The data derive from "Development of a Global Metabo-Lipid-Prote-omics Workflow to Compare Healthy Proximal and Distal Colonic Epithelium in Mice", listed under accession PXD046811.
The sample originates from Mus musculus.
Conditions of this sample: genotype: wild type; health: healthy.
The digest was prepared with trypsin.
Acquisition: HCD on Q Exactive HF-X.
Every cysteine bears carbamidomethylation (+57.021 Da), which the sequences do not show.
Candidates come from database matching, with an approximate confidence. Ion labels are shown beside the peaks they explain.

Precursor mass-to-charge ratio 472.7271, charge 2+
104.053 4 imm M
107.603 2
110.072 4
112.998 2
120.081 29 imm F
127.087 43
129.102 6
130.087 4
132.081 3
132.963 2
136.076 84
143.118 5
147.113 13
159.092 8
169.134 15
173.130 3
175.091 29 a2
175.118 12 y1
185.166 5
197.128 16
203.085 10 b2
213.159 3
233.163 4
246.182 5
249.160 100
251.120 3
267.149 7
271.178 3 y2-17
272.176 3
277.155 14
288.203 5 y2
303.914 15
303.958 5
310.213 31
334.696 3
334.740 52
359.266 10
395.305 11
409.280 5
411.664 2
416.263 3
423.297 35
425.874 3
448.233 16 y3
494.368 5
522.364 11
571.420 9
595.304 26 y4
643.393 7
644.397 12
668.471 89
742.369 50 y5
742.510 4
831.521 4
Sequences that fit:
#1 AMFFCLR: 0.99
PTMs: only the fixed ones
Formula: C43H65N11O9S2
Calculated mass: 943.4408 Da
Mass error: -1.2 ppm
Intensity explained: 21%
Bond coverage: 5 of 6